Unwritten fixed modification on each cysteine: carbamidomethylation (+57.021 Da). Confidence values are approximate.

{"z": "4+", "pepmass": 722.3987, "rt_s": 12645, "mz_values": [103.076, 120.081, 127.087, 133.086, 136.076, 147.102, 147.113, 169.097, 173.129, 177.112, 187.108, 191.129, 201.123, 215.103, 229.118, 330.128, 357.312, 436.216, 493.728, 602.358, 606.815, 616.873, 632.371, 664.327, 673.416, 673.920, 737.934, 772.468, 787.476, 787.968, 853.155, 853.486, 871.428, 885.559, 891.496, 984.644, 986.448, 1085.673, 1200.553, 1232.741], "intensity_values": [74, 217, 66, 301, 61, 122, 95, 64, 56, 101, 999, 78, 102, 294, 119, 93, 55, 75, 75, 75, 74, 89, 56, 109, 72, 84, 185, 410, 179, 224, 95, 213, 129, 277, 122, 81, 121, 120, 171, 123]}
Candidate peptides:
* DVDPVRTTSNDIVEIFTVLGIEAVRK - 0.90
Calculated mass: 2885.5498 Da; Bond coverage: 12 of 25; Taxon: Homo sapiens; Order not shown by the fragments: D1-V2, P4-D11, T17-V18, G20-I21, E22-R25
Marked peaks:
* 120.08 = imm(F)
* 147.11 = y1
* 173.13 = internal-TV-28
* 187.11 = a2
* 201.12 = internal-TV
* 215.10 = b2
* 229.12 = internal-DI
* 330.13 = b3
* 602.36 = y5
* 616.87 = y11^2
* 673.42 = y12^2
* 673.92 = y12^2 isotope
* 737.93 = y13^2
* 772.47 = y7
* 787.48 = y14^2
* 853.16 = y23^3
* 853.49 = y23^3 isotope
* 885.56 = y8
* 891.50 = y24^3
* 1085.67 = y10
* 1200.55 = b11
* 1232.74 = y11

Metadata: The origin of the sample is Homo sapiens. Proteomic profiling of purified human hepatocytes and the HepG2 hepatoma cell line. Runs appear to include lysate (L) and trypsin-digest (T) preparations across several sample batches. Recorded for this sample: method: Q Exactive, LC-MS/MS. The protease used was trypsin. Tandem mass spectra were obtained by HCD.